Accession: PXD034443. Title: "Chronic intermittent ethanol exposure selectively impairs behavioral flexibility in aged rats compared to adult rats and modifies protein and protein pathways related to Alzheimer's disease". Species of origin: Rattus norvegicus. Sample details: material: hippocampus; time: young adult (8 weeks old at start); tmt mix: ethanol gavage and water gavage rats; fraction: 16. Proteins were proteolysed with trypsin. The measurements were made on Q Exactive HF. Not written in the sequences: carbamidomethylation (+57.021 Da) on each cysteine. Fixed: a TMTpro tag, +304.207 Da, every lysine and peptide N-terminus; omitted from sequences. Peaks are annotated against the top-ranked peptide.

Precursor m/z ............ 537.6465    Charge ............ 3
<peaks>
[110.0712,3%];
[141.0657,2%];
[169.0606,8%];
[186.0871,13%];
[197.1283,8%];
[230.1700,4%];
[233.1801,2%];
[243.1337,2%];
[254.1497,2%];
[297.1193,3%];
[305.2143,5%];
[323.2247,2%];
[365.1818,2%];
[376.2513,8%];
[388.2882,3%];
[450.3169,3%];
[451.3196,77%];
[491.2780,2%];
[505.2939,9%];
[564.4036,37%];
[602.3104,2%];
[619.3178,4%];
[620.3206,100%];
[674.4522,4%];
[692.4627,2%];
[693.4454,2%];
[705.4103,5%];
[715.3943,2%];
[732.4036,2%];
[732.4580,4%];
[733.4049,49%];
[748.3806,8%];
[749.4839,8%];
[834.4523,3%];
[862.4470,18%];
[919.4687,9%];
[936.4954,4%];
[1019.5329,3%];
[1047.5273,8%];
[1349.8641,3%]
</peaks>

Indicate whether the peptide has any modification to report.
The answer is no.

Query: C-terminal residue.
K, lysine.

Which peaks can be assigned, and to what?
620.3206 -> b(3)+; 451.3196 -> y(1)+; 733.4049 -> b(4)+; 564.4036 -> y(2)+; 862.4470 -> b(5)+; 186.0871 -> internal-GQ; 505.2939 -> b(2)+; 919.4687 -> b(6)+; 1047.5273 -> b(7)+; 376.2513 -> b(1)+; 749.4839 -> y(4)+; 705.4103 -> a(4)+; 305.2143 -> whole tag; 732.4580 -> y(4)-NH3+; 674.4522 -> y(3)-H2O+; 834.4523 -> a(5)+; 1019.5329 -> a(7)+; 602.3104 -> b(3)-H2O+; 692.4627 -> y(3)+; 715.3943 -> b(4)-H2O+; 243.1337 -> internal-LE

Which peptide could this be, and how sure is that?
AEDLEGQIK, 99%